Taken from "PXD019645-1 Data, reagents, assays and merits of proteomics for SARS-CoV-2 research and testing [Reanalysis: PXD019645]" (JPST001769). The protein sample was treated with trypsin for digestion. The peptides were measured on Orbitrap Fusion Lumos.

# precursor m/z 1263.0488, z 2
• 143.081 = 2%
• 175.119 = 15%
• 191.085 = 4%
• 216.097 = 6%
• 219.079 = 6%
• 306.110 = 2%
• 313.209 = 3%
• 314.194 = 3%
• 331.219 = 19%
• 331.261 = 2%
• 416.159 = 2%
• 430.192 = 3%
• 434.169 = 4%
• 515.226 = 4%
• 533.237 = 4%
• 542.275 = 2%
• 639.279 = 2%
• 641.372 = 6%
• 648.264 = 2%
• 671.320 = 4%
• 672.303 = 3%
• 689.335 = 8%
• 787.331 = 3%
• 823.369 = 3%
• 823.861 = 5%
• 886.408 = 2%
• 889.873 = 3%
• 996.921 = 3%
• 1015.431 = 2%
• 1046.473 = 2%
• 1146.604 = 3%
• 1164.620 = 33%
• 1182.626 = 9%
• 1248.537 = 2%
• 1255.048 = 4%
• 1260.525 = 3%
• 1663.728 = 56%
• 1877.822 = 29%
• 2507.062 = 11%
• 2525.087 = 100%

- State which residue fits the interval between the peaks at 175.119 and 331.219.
  With a residue mass of 156.101, arginine (R) matches the gap of 156.100.

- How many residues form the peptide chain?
  The peptide is 22 residues long.

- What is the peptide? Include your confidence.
  SMSQVDVDSGIENMEVDENDRR
Conf.: 0.99

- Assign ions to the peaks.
  175.119 y1+
191.085 a2+
216.097 internal-SQ
219.079 b2+
306.110 b3+
313.209 y2-H2O+
314.194 y2-NH3+
331.219 y2+
416.159 b4-H2O+
430.192 internal-SQVD
434.169 b4+
515.226 b5-H2O+
533.237 b5+
542.275 y4-H2O+
648.264 b6+
671.320 y5-H2O+
672.303 y5-NH3+
689.335 y5+
787.331 y6-NH3+
823.369 y14-H2O++
823.861 y14-NH3++
889.873 y15++
996.921 y17++
1015.431 y8-NH3+
1248.537 b12+
1260.525 y10-NH3+
1663.728 y14+
1877.822 y16+
2525.087 prec+

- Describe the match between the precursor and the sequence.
  The calculated value is m/z 1263.0476, and the resulting error is +1.0 ppm.

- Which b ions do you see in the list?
  b2, b3, b4, b5, b6 and b12.

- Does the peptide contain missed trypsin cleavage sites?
  1 left uncut: after R21.

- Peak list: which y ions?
  y1, y2, y5, y14, y15, y16 and y17.